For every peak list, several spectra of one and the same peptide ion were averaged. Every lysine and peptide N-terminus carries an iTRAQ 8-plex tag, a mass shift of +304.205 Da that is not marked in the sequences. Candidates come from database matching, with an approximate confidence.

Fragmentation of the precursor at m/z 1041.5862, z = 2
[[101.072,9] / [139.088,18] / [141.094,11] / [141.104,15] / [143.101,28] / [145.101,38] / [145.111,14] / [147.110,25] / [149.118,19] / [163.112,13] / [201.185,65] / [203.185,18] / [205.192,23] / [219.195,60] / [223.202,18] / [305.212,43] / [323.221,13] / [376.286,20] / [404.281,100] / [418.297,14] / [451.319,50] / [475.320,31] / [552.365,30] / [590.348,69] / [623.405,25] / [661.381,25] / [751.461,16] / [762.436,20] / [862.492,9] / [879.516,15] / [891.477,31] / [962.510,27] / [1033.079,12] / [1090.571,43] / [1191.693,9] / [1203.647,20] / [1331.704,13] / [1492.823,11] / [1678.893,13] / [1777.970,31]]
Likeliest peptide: VADATEAQIQQATK
Reliability: secure
Could also be: -
Elemental formula: C75[13C]14H152N24[15N]2O30 | Monoisotopic mass: 2081.1578 Da | Backbone bonds with an ion: 13 of 13 | Protein match: Cytochrome bd-I ubiquinol oxidase subunit 1 (cydA, P0ABJ9) | Residues: 364-377 | Stretches of unproven order: none
Explained peaks: 451.319 (y1 +K) | 552.365 (y2 +T) | 623.405 (y3 +A) | 751.461 (y4 +Q) | 879.516 (y5 +Q) | 1191.693 (y8 +AQI) | 1492.823 (y11 +ATE) | 1678.893 (y13 +AD) | 404.281 (b1 +V) | 475.320 (b2 +A) | 590.348 (b3 +D) | 661.381 (b4 +A) | 762.436 (b5 +T) | 891.477 (b6 +E) | 962.510 (b7 +A) | 1090.571 (b8 +Q) | 1203.647 (b9 +I) | 1331.704 (b10 +Q) | 862.492 (y5-NH3) | 376.286 (a1) | 1033.079 (prec-NH3++) | 101.072 (imm. Q) | 305.212 (whole tag)

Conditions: The sample was taken from Escherichia coli. Fragmentation mode: HCD.